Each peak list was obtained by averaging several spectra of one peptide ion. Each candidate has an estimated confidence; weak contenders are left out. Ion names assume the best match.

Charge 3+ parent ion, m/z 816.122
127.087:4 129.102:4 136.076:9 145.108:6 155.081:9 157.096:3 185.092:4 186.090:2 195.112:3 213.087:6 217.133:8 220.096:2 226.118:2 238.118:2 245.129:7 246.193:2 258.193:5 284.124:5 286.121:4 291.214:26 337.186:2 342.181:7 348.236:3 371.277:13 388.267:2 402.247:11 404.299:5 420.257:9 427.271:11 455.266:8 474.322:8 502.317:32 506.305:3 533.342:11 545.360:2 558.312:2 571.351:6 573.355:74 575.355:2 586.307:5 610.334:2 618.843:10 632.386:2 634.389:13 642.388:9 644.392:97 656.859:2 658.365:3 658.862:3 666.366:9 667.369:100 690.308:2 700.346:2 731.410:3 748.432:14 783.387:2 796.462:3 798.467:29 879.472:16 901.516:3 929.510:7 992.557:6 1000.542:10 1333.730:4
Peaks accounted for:
- 291.214: y(1) +K(itraq4)
- 420.257: y(2) +E
- 533.342: y(3) +L
- 634.389: y(4) +T
- 748.432: y(5) +N
- 879.472: y(6) +M
- 992.557: y(7) +I
- 618.843: y(9)++ +PF
- 1333.730: y(10) +P
- 667.369: y(10)++
- 258.193: b(1) +(itraq4)-I
- 371.277: b(2) +L
- 502.317: b(3) +M
- 573.355: b(4) +A
- 644.392: b(5) +A
- 798.467: b(7) +PG
- 929.510: b(8) +M
- 1000.542: b(9) +A
- 402.247: y(2)-H2O
- 731.410: y(5)-NH3
- 610.334: y(9)-NH3++
- 658.365: y(10)-H2O++
- 658.862: y(10)-NH3++
- 474.322: a(3)
- 545.360: a(4)
- 901.516: a(8)
- 127.087: internal PG-CO
- 155.081: internal PG
- 195.112: internal PP
- 217.133: internal LM-CO
- 226.118: internal APG
- 245.129: internal LM
- 286.121: internal PGM
- 342.181: internal PPF
- 455.266: internal IPPF
- 586.307: internal PPFIM
- 700.346: internal PPFIMN
- 145.108: intact tag
Best match: (itraq4)-ILMAAPGMAIPPFIMNTLEK(itraq4)
Match probability: 99%
Alternative assignments: -
Chemical formula: C107[13C]6H188N24[15N]2O27S3
Calculated monoisotopic mass: 2445.3441 Da

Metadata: The sample was prepared from Plasmodium falciparum. The peptide ions were fragmented by HCD.